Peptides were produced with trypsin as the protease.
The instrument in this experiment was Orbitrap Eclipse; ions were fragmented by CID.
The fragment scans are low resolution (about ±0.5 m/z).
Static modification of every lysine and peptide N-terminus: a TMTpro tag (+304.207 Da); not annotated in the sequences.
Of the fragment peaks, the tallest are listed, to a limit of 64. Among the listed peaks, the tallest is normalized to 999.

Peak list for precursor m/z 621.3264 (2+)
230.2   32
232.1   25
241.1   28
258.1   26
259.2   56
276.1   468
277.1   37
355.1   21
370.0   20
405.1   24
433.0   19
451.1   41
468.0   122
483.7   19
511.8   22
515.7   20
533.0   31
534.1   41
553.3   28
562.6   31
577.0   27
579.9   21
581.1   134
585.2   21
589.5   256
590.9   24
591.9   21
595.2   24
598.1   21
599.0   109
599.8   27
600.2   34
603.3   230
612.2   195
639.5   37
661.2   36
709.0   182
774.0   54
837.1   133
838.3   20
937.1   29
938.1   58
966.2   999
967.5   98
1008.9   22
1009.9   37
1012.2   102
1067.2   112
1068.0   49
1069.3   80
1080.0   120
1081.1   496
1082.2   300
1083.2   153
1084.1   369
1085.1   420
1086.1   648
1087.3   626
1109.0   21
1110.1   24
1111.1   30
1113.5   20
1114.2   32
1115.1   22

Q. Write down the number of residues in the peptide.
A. 7 residues.

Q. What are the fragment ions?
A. 276.1: y2 | 405.1: y3 | 468.0: b1 | 533.0: y4 | 581.1: b2 | 612.2: precursor-18(2+) | 661.2: y5 | 709.0: b3 | 774.0: y6 | 837.1: b4 | 838.3: b4 iso1 | 966.2: b5 | 1067.2: b6 | 1068.0: b6 iso1

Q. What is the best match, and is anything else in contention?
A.
  M(+31.99)IQQETR - very likely

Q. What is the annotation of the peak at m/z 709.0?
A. m/z 709.0 is due to b3, that is, the first 3 residues (MIQ), charge 1+.

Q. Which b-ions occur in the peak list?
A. b1, b2, b3, b4, b5 and b6.